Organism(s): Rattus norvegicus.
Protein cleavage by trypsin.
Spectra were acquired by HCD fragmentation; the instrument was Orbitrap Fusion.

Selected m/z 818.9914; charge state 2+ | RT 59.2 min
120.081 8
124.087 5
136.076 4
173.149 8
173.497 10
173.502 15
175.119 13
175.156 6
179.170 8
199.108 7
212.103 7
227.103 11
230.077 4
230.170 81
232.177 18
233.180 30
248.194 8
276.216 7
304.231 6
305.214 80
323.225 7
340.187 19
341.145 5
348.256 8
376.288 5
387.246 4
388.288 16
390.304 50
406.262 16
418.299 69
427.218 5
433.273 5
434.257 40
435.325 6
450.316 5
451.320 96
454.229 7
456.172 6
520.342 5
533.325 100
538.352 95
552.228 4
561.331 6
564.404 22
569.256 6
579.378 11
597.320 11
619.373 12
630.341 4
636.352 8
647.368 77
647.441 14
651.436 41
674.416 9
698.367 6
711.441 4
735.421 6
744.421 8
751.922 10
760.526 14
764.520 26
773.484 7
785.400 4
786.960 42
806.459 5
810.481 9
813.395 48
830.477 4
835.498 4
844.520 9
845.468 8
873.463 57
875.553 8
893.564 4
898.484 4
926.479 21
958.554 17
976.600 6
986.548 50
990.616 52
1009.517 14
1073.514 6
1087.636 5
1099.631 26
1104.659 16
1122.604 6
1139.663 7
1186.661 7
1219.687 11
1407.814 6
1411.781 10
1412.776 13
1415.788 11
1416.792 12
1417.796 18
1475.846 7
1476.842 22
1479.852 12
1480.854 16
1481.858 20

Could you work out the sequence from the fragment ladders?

The 2+ precursor at m/z 818.9914 corresponds to a neutral mass of 1635.968 Da.

Starting from water plus a proton (19.018), the y series reads from the C-terminus:
y1 451.320: +432.302 = K(+304.21)
y2 538.352: +87.032 = S
y3 651.436: +113.084 = L/I
y4 764.520: +113.084 = L/I
y5 893.564: +129.044 = E
y6 990.616: +97.052 = P
y7 1104.659: +114.043 = N
y8 1219.687: +115.028 = D
From: last y ion; to: whole peptide (MH+); difference: 417.29 = L/I with the terminal +304.21

b series (read from the N-terminus; start 1.007, a proton):
b1 418.299: +417.292 = L/I with the terminal +304.21
b2 533.325: +115.026 = D
b3 647.368: +114.043 = N
b4 744.421: +97.053 = P
b5 873.463: +129.042 = E
b6 986.548: +113.085 = L/I
b7 1099.631: +113.083 = L/I
b8 1186.661: +87.030 = S
The gap from the last b ion to the whole peptide (MH+, less water) is 432.30, which corresponds to K(+304.21)

Calculated mass 1635.969 Da; matched peptide [+304.2071]-IDNPELISK[+304.2071]. Telling L from I takes more than these masses.

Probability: 0.99
Assigned peaks:
199.11,PE-CO internal
212.10,NP internal
227.10,PE internal
230.08,DN internal
305.21,whole tag
340.19,PEL internal
341.15,NPE internal
390.30,a1
418.30,b1
451.32,y1
454.23,NPEL internal
456.17,DNPE internal
520.34,y2-H2O
533.33,b2
538.35,y2
619.37,a3
630.34,b3-NH3
647.37,b3
651.44,y3
744.42,b4
764.52,y4
810.48,precursor-NH3^2
845.47,a5
873.46,b5
875.55,y5-H2O
893.56,y5
958.55,a6
986.55,b6
990.62,y6
1087.64,y7-NH3
1099.63,b7
1104.66,y7
1186.66,b8
1219.69,y8